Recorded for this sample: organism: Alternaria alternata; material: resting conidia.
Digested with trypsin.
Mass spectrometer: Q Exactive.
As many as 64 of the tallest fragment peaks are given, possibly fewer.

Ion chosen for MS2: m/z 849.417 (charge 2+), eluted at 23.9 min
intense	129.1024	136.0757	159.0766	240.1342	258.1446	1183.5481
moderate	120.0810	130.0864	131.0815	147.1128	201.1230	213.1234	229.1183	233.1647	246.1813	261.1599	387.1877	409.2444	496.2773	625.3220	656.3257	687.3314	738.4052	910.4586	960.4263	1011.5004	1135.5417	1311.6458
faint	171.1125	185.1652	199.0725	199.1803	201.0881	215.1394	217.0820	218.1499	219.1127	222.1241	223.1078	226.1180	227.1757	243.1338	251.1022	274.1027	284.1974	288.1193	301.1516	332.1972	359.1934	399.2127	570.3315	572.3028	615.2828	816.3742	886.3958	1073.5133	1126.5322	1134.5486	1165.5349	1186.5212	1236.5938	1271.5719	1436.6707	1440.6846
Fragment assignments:
147.1128 y1 +K
246.1813 y2 +V
409.2444 y3 +Y
496.2773 y4 +S
625.3220 y5 +E
738.4052 y6 +L
910.4586 y8 +GD
1011.5004 y9 +T
1126.5322 y10 +D
1183.5481 y11 +G
1311.6458 y12 +K
656.3257 y12 2+
1440.6846 y13 +E
159.0766 b2 +SA
258.1446 b3 +V
387.1877 b4 +E
572.3028 b6 +KG
687.3314 b7 +D
960.4263 b10 +TGD
1073.5133 b11 +L
129.1024 y1-H2O
130.0864 y1-NH3
1165.5349 y11-H2O
240.1342 b3-H2O
1271.5719 b13-H2O
131.0815 a2
359.1934 a4
171.1125 int AV
199.0725 int DT-H2O
201.1230 int VE-CO
215.1394 int LE-CO
217.0820 int DT
223.1078 int SY-CO
229.1183 int VE
243.1338 int LE
251.1022 int SY
274.1027 int GDT
301.1516 int KGD
136.0757 immonium Y
Rank 1: SAVEKGDTGDLESYVK, almost certain
Modifications: none
Formula: C72H116N18O29
Calculated monoisotopic mass: 1696.8156 Da
Explained intensity: 77%
Bonds covered: 13 of 15
Order taken from the database: S1-A2, G9-D10